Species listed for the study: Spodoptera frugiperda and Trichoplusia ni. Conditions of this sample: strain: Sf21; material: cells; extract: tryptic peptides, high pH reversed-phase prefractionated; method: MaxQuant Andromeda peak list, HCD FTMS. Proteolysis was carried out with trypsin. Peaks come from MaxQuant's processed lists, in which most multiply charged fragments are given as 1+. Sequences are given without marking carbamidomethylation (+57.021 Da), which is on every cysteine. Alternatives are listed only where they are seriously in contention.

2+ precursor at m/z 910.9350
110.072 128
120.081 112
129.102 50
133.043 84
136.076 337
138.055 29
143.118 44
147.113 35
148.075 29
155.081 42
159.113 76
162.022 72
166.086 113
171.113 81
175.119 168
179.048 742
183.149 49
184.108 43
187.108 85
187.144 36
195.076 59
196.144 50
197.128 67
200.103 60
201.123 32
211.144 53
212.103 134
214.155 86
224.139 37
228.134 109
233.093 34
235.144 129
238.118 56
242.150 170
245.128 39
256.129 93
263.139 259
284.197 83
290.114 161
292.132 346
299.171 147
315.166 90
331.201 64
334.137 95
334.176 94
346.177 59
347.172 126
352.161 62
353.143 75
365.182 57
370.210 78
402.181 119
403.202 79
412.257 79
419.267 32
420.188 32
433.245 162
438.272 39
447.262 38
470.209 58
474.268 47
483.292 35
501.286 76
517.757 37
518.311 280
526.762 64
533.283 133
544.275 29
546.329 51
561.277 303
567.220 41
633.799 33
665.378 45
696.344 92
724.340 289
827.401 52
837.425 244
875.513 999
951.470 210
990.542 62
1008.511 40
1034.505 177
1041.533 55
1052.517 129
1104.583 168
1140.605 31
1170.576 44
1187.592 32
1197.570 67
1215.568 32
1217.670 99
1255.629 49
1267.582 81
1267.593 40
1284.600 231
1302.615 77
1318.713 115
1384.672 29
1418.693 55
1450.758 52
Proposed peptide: (pyro)-QALQHYLNTYSVQIC (99%)
PTMs: cyclisation to pyroglutamate on the N-terminus | Molecular formula: C81H121N21O25S | Theoretical neutral mass: 1819.8563 Da | Explained intensity: 37% | Bond coverage: 9 of 14 | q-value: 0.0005 | Residues whose order the peaks leave open: Q1-H5, Y10-S11
Fragment assignments: imm. H (110.07), imm. C(cam) (133.04), imm. Y (136.08), a2 (155.08), y1 (179.05), y2 (292.13), internal SVQ (315.17), y3-H2O (402.18), y3 (420.19), b9-H2O 2+ (517.76), b9 2+ (526.76), a5 (533.28), b5 (561.28), a6 (696.34), b6 (724.34), b7 (837.43), b8 (951.47), b9-H2O (1034.51), b9 (1052.52), b10-H2O (1197.57), b11-H2O (1284.60), b11 (1302.62)